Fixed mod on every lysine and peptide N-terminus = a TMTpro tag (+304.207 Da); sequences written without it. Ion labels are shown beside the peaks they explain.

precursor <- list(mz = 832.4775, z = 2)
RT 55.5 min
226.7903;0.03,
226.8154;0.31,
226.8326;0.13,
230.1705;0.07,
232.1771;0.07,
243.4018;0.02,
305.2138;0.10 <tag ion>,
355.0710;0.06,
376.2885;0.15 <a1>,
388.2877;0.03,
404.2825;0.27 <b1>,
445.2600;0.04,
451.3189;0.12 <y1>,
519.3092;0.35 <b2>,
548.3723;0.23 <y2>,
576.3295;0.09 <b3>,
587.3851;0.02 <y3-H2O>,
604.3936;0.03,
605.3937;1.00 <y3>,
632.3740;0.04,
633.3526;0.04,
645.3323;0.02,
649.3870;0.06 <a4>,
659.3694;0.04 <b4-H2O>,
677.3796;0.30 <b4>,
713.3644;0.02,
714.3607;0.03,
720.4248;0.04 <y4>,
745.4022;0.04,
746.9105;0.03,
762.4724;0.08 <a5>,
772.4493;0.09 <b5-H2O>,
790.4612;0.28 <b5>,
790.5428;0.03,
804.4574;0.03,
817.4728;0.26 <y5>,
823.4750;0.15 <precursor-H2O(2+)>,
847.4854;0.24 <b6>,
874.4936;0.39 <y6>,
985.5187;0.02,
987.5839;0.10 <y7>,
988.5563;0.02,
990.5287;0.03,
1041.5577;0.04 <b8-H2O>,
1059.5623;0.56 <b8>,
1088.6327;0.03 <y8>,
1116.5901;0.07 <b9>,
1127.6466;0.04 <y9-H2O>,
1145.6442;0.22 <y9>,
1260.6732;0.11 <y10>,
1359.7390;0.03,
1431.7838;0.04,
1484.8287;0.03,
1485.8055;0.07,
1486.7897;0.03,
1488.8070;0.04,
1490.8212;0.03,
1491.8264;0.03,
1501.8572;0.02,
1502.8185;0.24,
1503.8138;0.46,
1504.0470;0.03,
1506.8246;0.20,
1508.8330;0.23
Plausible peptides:
1. VDGTLGPDGPK (confident, 99%)
Elemental formula: C61[13C]14H124N14[15N]4O23 | Theoretical neutral mass: 1662.9438 Da | Mass error: -2.0 ppm | Share of listed intensity explained: 67% | Bond coverage: 10 of 10 | Protein match: Uncharacterized protein (Bd0133, Q6MRF4) | Location: 84-94 | Organism: Bdellovibrio bacteriovorus | Observed mass: 1662.940 Da | Stretches of unproven order: none

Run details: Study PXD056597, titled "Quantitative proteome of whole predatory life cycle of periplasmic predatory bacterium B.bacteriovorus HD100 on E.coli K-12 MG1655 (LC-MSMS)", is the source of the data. In terms of species, the sample is from Bdellovibrio bacteriovorus HD100. Experimental condition: strain: HD100 and K-12 MG1655; material: cell pellet; genotype: wild type; medium: Ca/HEPES buffer. Protein cleavage by trypsin. Mass spectrometer used: Orbitrap Fusion Lumos.